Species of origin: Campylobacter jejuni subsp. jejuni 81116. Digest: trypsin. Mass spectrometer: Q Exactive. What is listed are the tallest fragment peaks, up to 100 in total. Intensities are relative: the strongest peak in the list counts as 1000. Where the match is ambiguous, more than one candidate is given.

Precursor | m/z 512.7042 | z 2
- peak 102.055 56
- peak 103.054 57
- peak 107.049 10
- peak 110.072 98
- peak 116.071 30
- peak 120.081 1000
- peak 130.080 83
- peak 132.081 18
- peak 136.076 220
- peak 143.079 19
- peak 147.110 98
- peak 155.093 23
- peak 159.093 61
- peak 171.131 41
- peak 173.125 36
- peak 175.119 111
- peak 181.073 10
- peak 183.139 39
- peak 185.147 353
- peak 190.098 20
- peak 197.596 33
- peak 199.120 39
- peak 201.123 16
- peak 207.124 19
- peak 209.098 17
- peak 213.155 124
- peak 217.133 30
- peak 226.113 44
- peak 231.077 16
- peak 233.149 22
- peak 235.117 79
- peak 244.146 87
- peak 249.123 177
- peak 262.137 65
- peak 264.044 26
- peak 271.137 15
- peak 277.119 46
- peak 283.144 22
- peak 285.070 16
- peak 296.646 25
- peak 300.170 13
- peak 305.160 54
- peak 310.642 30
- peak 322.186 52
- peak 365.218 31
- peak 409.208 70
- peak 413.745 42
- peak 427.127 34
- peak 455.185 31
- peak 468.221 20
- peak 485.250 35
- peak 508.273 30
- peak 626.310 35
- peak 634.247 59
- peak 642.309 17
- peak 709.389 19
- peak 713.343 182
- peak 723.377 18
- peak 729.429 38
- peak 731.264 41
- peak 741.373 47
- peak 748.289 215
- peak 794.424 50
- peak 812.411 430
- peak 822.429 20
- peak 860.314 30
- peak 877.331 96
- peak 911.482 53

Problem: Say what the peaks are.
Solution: 102.055 [E immonium]; 120.081 [F immonium]; 136.076 [Y immonium]; 175.119 [y1]; 249.123 [a2]; 264.044 [int. NC[Methylthio]]; 277.119 [b2]; 305.160 [y2-NH3]; 322.186 [y2]; 468.221 [y3-NH3]; 485.250 [y3]; 634.247 [y4]; 731.264 [y5-NH3]; 748.289 [y5]; 877.331 [y6]

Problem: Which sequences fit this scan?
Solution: FENC[Methylthio]YFR
Estimated probability: 99%

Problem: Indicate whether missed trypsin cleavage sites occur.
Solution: Zero.

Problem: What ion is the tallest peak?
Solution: Assignment for m/z 120.081: F immonium, i.e. the immonium ion of phenylalanine.

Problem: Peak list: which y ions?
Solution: y1, y2, y3, y4, y5 and y6.

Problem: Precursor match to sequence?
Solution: Calculated m/z: 512.7044; error: -0.4 ppm.